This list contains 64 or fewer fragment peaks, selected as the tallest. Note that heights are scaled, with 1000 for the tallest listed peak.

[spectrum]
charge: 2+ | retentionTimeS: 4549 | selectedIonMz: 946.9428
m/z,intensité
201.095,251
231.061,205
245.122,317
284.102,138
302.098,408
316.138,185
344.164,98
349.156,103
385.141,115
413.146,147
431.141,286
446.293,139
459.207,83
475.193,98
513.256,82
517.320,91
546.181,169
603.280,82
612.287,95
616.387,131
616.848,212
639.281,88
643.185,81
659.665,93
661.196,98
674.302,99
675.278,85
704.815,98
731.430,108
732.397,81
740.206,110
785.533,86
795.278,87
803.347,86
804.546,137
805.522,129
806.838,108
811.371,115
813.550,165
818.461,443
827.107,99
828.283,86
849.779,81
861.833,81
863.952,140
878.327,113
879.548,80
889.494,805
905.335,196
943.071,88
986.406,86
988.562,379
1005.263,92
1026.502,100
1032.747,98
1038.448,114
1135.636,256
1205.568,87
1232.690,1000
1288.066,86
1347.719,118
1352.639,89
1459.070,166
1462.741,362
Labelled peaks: 446.293 y4, 731.430 y7 +DVA, 818.461 y8 +S, 889.494 y9 +A, 988.562 y10 +V, 1135.636 y11 +F, 1232.690 y12 +P, 616.848 y12²⁺, 1347.719 y13 +D, 1462.741 y14 +D, 231.061 b2 +DD, 302.098 b3 +A, 431.141 b4 +E, 661.196 b6 +DD, 643.185 b6-H2O
Candidate: DDAEDDPFVASDVASVLK
Match probability: 0.99
Theoretical neutral mass: 1891.8687 Da; Precursor error: +1.2 ppm; Explained intensity: 47%; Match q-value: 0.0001; Protein: Redoxin domain-containing protein (TGME49_286630, A0A125YMB2); Organism: Toxoplasma gondii

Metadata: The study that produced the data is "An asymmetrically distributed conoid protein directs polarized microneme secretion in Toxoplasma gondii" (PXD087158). Biological source: Toxoplasma gondii ME49. Recorded for this sample: extract: streptavidin enrichment of biotinylated proteins, in-gel tryptic digest. The proteins were cleaved with trypsin.